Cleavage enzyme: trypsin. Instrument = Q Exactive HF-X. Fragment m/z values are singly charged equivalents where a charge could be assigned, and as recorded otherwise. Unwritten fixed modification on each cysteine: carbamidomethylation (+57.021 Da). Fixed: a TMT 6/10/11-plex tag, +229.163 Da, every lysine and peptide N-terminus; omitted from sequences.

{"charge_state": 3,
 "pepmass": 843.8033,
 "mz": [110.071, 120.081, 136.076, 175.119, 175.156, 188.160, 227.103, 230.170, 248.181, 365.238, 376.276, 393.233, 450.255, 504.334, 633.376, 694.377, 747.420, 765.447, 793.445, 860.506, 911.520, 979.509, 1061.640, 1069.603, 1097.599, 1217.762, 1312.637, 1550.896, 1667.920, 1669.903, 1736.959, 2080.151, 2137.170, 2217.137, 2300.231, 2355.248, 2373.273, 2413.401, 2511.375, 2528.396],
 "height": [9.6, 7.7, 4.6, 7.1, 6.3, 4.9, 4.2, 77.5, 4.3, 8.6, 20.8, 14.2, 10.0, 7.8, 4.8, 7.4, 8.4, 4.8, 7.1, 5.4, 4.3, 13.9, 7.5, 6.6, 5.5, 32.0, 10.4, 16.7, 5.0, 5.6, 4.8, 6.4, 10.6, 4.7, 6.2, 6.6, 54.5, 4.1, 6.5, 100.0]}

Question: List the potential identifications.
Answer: YGPFVADFADKLNEQK (very strong)

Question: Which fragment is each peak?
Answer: 376.276: y1 +K, 504.334: y2 +Q, 633.376: y3 +E, 747.420: y4 +N, 860.506: y5 +L, 1217.762: y6 +K, 1550.896: y9 +FAD, 1736.959: y11 +AD, 2080.151: y14 +PFV, 2137.170: y15 +G, 393.233: b1 +Y, 450.255: b2 +G, 694.377: b4 +PF, 793.445: b5 +V, 979.509: b7 +AD, 1312.637: b10 +FAD, 1669.903: b11 +K, 365.238: a1, 765.447: a5, 120.081: immonium F, 136.076: immonium Y, 230.170: cleaved tag

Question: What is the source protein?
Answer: ATP synthase peripheral stalk subunit b, mitochondrial (ATP5PB, P24539), residues 116 to 131.